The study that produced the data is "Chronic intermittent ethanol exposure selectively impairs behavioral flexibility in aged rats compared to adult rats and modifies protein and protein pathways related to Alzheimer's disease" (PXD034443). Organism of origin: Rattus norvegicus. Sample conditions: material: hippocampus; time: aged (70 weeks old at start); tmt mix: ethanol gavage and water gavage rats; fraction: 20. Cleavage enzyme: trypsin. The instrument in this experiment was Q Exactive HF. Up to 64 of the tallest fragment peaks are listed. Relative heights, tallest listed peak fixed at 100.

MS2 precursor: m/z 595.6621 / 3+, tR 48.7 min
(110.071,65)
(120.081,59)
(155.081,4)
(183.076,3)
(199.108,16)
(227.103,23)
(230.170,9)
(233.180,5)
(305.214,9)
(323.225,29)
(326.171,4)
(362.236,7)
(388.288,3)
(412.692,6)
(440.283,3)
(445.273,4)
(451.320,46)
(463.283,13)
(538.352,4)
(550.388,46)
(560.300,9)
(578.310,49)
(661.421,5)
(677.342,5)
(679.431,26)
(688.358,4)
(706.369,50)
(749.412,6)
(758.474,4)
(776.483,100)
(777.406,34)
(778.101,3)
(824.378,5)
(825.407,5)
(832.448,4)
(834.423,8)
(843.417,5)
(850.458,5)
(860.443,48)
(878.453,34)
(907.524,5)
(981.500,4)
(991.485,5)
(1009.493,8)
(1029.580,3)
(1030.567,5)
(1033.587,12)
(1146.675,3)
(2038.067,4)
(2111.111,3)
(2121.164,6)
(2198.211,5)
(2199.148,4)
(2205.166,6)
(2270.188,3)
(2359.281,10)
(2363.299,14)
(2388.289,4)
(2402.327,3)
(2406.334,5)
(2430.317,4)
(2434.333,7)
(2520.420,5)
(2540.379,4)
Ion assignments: {"776.483": "y4", "706.369": "b4", "578.310": "b3", "860.443": "b6-H2O", "451.320": "y1", "550.388": "y2", "878.453": "b6", "777.406": "b5", "679.431": "y3", "227.103": "PE internal", "199.108": "PE-CO internal", "463.283": "b2", "305.214": "cleaved tag", "560.300": "b3-H2O", "1009.493": "b7", "362.236": "b1", "749.412": "a5", "850.458": "a6", "661.421": "y3-H2O", "907.524": "y5", "991.485": "b7-H2O", "758.474": "y4-H2O", "688.358": "b4-H2O", "326.171": "PEV internal", "981.500": "a7", "445.273": "b2-H2O"}
Peptide: (tmtpro)-GTDQATMPEVK(tmtpro) (confidence 99%)
Modifications: a TMTpro tag on the N-terminus and a TMTpro tag on K11
Formula: C64[13C]14H131N15[15N]4O25S
Monoisotopic mass: 1783.9635 Da
Intensity explained: 63%
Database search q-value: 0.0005
Measured neutral mass: 1783.964 Da